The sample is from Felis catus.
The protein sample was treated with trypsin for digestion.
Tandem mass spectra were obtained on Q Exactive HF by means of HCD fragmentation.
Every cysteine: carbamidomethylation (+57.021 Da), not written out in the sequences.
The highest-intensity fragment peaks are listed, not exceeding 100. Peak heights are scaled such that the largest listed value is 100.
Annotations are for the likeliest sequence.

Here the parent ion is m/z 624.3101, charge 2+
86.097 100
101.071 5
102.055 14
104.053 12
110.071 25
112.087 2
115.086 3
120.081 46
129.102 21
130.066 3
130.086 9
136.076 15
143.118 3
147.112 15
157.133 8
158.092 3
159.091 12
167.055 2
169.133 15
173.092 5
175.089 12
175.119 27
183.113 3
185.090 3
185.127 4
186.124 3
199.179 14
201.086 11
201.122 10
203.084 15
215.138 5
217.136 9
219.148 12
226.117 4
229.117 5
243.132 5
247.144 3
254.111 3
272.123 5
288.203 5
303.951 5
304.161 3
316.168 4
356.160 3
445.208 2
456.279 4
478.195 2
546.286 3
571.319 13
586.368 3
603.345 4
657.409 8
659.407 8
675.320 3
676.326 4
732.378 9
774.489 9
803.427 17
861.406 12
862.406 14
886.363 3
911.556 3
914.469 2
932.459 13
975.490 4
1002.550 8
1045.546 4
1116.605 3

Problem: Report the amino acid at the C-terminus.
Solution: Residue: arginine (R).

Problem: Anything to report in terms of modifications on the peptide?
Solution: No, there is none to report.

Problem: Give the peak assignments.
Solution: immonium L/I at 86.097, y_1 at 175.119, y_7 at 803.427, b_2 at 203.084, immonium E at 102.055, y_8 at 932.459, a_2 at 175.089, immonium M at 104.053, y_6 at 732.378, y_2 at 288.203, y_9 at 1045.546, y_5 at 603.345, b_3 at 316.168, y_1-NH3 at 158.092, y_10 at 1116.605, y_8-H2O at 914.469, immonium R-NH3 at 112.087, b_4 at 445.208

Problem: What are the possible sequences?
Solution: MALEAEVSELR (prob. 0.99)

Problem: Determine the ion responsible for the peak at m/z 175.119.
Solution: m/z 175.119 is y_1: the last residue (R), charge 1+.

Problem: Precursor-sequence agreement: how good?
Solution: Using the theoretical m/z of 624.3186, one obtains an error of -13.7 ppm.

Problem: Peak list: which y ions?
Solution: y1, y2, y5, y6, y7, y8, y9 and y10.

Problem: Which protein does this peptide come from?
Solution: Myosin heavy chain 14 (MYH14, A0ABI8A7B1), residues 1195 to 1205.